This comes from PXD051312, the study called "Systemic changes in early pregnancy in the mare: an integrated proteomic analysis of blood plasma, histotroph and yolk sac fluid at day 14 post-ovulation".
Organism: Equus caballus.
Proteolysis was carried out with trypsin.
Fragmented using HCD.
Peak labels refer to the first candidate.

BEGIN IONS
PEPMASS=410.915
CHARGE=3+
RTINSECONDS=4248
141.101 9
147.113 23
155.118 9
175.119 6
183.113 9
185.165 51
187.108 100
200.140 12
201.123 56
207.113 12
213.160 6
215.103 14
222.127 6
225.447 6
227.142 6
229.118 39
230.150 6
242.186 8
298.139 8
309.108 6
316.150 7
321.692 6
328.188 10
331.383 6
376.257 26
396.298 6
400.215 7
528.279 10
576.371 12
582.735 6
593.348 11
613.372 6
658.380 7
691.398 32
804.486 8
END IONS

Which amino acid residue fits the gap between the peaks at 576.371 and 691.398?
A difference of 115.027 is observed; it matches aspartate (D), residue mass 115.027.

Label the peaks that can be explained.
ion	m/z
y1 +K	147.113
y3 +KT	376.257
y5 +SI	576.371
y6 +D	691.398
y7 +L	804.486
b2 +VL	213.160
b3 +D	328.188
y2-H2O	230.150
a2	185.165
int LDS-H2O	298.139
int LDS	316.150

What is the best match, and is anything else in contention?
* VLDVLDSIKTK [0.99]

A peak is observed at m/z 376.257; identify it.
Peak m/z 376.257 -> y3: the last 3 residues (KTK), charge 1+.

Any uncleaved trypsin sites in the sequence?
Yes, 1: after K9.

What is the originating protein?
Carbonic anhydrase (CA2, F6YS25), residues 248 to 258.

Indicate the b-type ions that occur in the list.
b2 and b3.